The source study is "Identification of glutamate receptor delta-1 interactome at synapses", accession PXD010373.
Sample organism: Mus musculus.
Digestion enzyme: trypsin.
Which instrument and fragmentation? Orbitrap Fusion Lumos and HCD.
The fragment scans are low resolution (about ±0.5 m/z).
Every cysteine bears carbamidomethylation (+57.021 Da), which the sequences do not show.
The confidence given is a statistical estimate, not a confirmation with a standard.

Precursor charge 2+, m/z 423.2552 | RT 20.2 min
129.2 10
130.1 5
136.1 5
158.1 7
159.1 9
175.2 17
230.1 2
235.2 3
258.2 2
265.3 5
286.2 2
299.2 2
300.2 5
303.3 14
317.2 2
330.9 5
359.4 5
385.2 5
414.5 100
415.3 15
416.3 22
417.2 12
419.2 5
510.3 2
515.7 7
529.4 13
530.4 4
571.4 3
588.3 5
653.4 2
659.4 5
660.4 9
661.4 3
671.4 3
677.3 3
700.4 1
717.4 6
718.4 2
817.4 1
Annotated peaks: 175.2 y_1, 303.3 y_2, 416.3 y_3, 529.4 y_4, 265.3 y_4++, 660.4 y_5, 330.9 y_5++, 717.4 y_6, 359.4 y_6++, 317.2 b_3, 671.4 b_6, 286.2 y_2-NH3, 700.4 y_6-NH3, 299.2 b_3-H2O, 300.2 b_3-NH3, 653.4 b_6-H2O, 414.5 precursor-H2O++, 530.4 y_4 13C, 661.4 y_5 13C, 718.4 y_6 13C
Sequences that fit:
  QGMLLKR - 99%
Formula: C36H68N12O9S
Theoretical neutral mass: 844.4953 Da
Mass error: +0.7 ppm
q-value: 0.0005
Source protein: Arf-GAP with GTPase, ANK repeat and PH domain-containing protein 1 (Agap1, Q8BXK8)
Position in protein: 350-356
Precursor neutral mass: 844.496 Da